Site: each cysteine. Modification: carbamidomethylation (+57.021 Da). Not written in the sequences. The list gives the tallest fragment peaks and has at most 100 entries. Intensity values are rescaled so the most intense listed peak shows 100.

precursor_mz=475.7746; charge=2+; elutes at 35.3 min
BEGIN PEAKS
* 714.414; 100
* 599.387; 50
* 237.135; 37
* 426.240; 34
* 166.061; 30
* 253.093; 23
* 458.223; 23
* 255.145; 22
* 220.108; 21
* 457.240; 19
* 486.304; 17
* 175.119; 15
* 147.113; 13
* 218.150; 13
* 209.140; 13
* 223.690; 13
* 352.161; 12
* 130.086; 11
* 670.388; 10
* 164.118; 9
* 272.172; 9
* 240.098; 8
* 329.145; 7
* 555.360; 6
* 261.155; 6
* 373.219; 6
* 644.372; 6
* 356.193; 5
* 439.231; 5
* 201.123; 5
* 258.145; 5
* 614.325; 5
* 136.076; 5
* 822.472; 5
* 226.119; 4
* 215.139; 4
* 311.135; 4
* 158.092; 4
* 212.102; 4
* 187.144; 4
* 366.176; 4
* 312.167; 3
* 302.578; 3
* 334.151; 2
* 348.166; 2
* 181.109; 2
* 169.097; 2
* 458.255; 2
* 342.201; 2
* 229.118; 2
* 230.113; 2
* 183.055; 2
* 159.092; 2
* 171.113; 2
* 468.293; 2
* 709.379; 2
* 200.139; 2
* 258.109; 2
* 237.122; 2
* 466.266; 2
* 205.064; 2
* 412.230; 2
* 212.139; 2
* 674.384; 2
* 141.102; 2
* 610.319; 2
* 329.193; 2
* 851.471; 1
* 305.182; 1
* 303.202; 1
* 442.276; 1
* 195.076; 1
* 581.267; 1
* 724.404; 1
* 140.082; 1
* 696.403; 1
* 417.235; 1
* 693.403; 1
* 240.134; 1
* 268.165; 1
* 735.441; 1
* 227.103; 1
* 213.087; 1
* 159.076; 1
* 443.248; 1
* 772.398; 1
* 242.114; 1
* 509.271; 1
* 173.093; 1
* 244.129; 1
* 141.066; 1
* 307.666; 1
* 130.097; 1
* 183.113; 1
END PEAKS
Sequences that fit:
1. VHDIITPR (prob. 0.99)
Modifications: none
Monoisotopic mass: 949.5345 Da
Precursor mass error: +0.1 ppm
Intensity explained: 55%
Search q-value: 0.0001
From protein: anthranilate synthase (KK1_008417, A0A151TQB5)
Protein positions: 225-232
Organism: Cajanus cajan
Precursor neutral mass: 949.535 Da
Order not shown by the fragments: none
What each peak is:
y1+	175.119
y2+	272.172
y3+	373.219
y4+	486.304
y5+	599.387
y6+	714.414
y7+	851.471
y7++	426.240
b2+	237.135
b3+	352.161
y1-NH3+	158.092
y2-NH3+	255.145
y3-NH3+	356.193
y4-H2O+	468.293
y6-H2O+	696.403
y7-H2O++	417.235
b3-H2O+	334.151
a2+	209.140
IT-CO internal	187.144
DI-CO internal	201.123
IT internal	215.139
DI internal	229.118
HD internal	253.093
DII internal	342.201
HDI internal	366.176
DIIT internal	443.248

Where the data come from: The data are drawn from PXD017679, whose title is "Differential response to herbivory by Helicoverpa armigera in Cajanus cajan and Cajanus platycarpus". The sample under study is from Cajanus cajan. Experimental condition: material: leaf. Protease for the digest: trypsin. Which instrument? Q Exactive HF.